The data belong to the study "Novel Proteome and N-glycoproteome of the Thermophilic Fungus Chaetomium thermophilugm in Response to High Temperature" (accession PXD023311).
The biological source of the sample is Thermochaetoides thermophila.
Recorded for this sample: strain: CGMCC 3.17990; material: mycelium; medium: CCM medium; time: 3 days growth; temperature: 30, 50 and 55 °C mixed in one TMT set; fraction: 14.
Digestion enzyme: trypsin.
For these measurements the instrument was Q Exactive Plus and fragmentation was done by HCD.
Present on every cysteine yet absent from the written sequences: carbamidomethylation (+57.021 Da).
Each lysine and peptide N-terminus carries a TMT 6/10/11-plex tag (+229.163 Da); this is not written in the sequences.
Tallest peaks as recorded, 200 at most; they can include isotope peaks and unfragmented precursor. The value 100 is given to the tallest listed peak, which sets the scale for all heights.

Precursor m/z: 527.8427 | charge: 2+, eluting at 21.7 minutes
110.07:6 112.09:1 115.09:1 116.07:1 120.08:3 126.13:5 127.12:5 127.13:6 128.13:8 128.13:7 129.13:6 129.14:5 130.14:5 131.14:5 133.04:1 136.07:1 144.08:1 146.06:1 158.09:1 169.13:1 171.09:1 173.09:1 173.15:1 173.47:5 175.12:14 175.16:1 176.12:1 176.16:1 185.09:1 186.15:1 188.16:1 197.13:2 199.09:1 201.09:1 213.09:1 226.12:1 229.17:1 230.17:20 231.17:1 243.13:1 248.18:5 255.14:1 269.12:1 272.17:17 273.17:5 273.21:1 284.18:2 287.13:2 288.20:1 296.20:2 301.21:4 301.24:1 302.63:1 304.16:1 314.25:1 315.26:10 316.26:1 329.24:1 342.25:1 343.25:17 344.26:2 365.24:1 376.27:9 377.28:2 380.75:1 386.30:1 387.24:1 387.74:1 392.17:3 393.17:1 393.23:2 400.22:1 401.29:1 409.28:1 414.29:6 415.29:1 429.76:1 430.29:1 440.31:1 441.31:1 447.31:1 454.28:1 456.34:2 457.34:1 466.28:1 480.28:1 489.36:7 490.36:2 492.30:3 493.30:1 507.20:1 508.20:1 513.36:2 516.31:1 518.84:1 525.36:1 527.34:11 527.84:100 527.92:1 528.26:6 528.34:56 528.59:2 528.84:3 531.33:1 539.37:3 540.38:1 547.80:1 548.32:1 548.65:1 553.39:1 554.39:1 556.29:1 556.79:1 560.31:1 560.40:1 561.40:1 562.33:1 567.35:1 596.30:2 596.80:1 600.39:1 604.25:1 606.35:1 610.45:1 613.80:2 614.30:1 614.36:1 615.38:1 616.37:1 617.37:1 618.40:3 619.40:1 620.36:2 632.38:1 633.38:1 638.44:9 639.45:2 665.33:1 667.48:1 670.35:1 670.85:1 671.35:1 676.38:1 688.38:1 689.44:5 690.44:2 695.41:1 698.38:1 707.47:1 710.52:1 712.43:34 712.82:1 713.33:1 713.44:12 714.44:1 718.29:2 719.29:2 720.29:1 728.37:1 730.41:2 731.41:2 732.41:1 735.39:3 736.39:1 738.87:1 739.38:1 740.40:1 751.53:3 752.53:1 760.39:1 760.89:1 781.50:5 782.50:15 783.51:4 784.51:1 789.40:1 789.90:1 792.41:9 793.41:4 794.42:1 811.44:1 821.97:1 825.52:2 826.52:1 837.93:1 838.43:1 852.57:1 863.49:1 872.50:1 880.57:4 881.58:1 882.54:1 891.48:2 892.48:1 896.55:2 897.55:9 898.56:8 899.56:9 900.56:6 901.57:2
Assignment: IPVVIER - high, 99%
Molecular formula: C46[13C]4H88N11[15N]O12
Theoretical neutral mass: 1053.6749 Da
Mass error: -3.9 ppm
Explained intensity: 55%
Cleavages seen: 6 of 6
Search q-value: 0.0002
Protein match: Ribosomal protein L19 (CTHT_0047080, G0S9T3)
Residues: 1319-1325
Organism: Chaetomium thermophilum
Measured neutral mass: 1053.671 Da
Order not fixed by the main ion series: none
Fragment assignments:
m/z 527.84: precursor++
m/z 528.34: precursor++ iso1
m/z 712.43: y6+
m/z 230.17: whole tag
m/z 343.25: b1+
m/z 175.12: y1+
m/z 713.44: y6+ iso1
m/z 315.26: a1+
m/z 638.44: b4+
m/z 128.13: reporter ion
m/z 128.13: reporter ion
m/z 129.13: reporter ion
m/z 127.13: reporter ion
m/z 127.12: reporter ion
m/z 129.14: reporter ion
m/z 126.13: reporter ion
m/z 131.14: reporter ion
m/z 130.14: reporter ion
m/z 880.57: b6+
m/z 751.53: b5+
m/z 539.37: b3+
m/z 528.84: precursor++ iso2
m/z 344.26: b1+ iso1
m/z 639.45: b4+ iso1
m/z 296.20: int PVV
m/z 287.13: y2-NH3+
m/z 231.17: whole tag iso1
m/z 158.09: y1-NH3+
m/z 695.41: y6-NH3+
m/z 881.58: b6+ iso1
m/z 400.22: y3-NH3+
m/z 440.31: b2+
m/z 615.38: y5+
m/z 316.26: a1+ iso1
m/z 752.53: b5+ iso1
m/z 610.45: a4+
m/z 176.12: y1+ iso1
m/z 112.09: Imm-R-NH3
m/z 516.31: y4+
m/z 304.16: y2+
m/z 540.38: b3+ iso1
m/z 714.44: y6+ iso2
m/z 852.57: a6+
m/z 409.28: int PVVI
m/z 518.84: precursor-H2O++
Apparently also in the isolation window: YVQDGVAELK, 3+, precursor 527.31. Ions: y1+ 376.27, y2+ 489.36, b2+ 492.30, y3+ 618.40, b3+ 620.36, y4+ 689.44, b4+ 735.39, b5+ 792.41, b6+ 891.48